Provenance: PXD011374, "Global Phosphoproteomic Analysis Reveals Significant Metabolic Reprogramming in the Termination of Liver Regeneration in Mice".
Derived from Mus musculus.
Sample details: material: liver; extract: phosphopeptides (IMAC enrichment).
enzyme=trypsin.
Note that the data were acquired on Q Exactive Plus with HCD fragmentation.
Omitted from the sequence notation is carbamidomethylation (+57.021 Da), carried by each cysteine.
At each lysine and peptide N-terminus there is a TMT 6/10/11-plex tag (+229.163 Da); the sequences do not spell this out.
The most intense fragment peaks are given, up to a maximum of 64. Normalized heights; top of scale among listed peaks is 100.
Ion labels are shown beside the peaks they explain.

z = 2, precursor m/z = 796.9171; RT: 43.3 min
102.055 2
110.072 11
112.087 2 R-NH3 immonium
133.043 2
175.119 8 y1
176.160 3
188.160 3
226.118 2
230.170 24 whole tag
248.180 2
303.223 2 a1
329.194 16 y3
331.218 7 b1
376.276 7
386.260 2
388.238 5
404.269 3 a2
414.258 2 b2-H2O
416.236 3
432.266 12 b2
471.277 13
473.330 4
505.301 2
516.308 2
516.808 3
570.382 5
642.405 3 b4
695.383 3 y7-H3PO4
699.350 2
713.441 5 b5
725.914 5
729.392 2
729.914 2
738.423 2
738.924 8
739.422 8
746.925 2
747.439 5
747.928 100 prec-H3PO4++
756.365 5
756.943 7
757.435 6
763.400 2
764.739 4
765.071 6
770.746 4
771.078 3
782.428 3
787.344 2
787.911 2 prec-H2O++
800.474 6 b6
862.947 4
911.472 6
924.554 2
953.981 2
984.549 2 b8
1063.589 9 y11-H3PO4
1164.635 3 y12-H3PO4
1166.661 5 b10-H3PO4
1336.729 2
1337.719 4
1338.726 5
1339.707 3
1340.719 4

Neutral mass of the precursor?
Applying (m/z − 1.00728) × 2 yields 1591.820 Da.

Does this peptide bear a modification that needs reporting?
Yes. The peptide carries the following: phosphorylation on S10.

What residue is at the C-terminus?
That is arginine (R).

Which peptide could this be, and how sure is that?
{"TTPLASPSLS(+79.97)PGR": "firm, 98%"}

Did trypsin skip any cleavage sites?
Zero.

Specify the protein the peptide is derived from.
Protein ELYS (Ahctf1, Q8CJF7), residues 1209 to 1221.

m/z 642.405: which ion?
Peak m/z 642.405 -> b4: the first 4 residues (TTPL), charge 1+.

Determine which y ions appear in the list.
y1 and y3.